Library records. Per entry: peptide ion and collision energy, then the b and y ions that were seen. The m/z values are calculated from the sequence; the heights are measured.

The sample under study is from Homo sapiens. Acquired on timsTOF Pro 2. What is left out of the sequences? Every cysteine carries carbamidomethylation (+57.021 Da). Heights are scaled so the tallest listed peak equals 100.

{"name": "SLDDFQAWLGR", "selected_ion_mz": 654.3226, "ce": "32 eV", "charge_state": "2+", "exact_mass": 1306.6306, "ions": [[1107.522, 100, "y9"], [1076.505, 9, "b9"], [992.495, 29, "y8"], [963.421, 19, "b8"], [877.468, 73, "y7"], [777.341, 30, "b7"], [730.399, 69, "y6"], [706.304, 26, "b6"], [602.341, 55, "y5"], [578.246, 26, "b5"], [531.304, 27, "y4"], [431.177, 44, "b4"], [345.224, 18, "y3"], [316.150, 36, "b3"], [232.140, 13, "y2"], [201.123, 23, "b2"]]}

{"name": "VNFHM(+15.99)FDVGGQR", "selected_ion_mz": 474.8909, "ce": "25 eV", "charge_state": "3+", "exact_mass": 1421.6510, "ions": [[1062.479, 4, "y9"], [1006.445, 9, "b8"], [925.420, 10, "y8"], [907.377, 32, "b7"], [792.350, 13, "b6"], [778.384, 15, "y7"], [662.299, 80, "y11 2+"], [645.281, 32, "b5"], [631.316, 31, "y6"], [605.277, 33, "y10 2+"], [531.743, 46, "y9 2+"], [516.289, 41, "y5"], [503.726, 23, "b8 2+"], [463.213, 27, "y8 2+"], [454.192, 33, "b7 2+"], [417.220, 100, "y4"], [360.199, 22, "y3"], [214.119, 30, "b2"]]}

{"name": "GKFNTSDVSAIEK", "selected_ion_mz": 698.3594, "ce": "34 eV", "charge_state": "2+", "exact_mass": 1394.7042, "ions": [[1249.606, 33, "b12"], [1210.595, 31, "y11"], [1120.563, 68, "b11"], [1063.527, 53, "y10"], [1007.479, 28, "b10"], [949.484, 100, "y9"], [848.436, 77, "y8"], [761.404, 88, "y7"], [646.377, 85, "y6"], [548.283, 90, "b5"], [547.309, 40, "y5"], [460.277, 73, "y4"], [333.192, 91, "b3"], [276.155, 55, "y2"]]}

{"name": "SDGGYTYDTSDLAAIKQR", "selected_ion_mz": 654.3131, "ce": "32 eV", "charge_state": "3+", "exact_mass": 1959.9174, "ions": [[1001.574, 38, "y9"], [914.542, 39, "y8"], [879.936, 23, "y16 2+"], [851.426, 48, "y15 2+"], [741.383, 100, "y13 2+"], [690.859, 49, "y12 2+"], [686.431, 34, "y6"], [615.394, 28, "y5"], [609.328, 50, "y11 2+"], [581.220, 71, "b6"], [400.261, 46, "y7 2+"], [317.109, 40, "b4"]]}